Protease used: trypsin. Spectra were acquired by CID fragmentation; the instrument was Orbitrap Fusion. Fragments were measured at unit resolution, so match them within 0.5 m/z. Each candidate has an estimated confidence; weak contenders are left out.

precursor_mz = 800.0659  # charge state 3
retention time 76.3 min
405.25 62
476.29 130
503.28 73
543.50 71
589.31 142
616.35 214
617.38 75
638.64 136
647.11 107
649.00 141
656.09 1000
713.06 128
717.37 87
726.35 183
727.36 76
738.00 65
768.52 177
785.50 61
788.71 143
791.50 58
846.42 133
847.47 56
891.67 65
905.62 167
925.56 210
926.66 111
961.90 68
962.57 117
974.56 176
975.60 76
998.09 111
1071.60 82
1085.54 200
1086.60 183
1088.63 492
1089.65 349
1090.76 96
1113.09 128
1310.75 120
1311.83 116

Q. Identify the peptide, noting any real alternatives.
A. [+229.1629]-C[+57.0215]LITEQNPQC[+57.0215]GAAHLATER
Assignment confidence: 99%

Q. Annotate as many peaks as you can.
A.
y(3) 405.25
y(4) 476.29
b(2) 503.28
y(10)++ 543.50
y(5) 589.31
b(3) 616.35
b(3) iso1 617.38
y(12)++ 656.09
y(13)++ 713.06
b(4) 717.37
y(6) 726.35
y(6) iso1 727.36
b(5) 846.42
b(5) iso1 847.47
b(14)++ 905.62
y(9) 925.56
y(9) iso1 926.66
b(15)++ 961.90
b(6) 974.56
b(6) iso1 975.60
b(7)-NH3 1071.60
y(10) 1085.54
b(7) 1088.63
b(7) iso1 1089.65
y(12) 1310.75
y(12) iso1 1311.83

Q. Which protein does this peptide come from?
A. alpha-1,3-mannosyl-glycoprotein 2-beta-N-acetylglucosaminyltransferase (PAPYR_8739, A0ABQ8UE42), residues 561 to 579.

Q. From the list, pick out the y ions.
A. y3, y4, y5, y6, y9, y10, y12 and y13.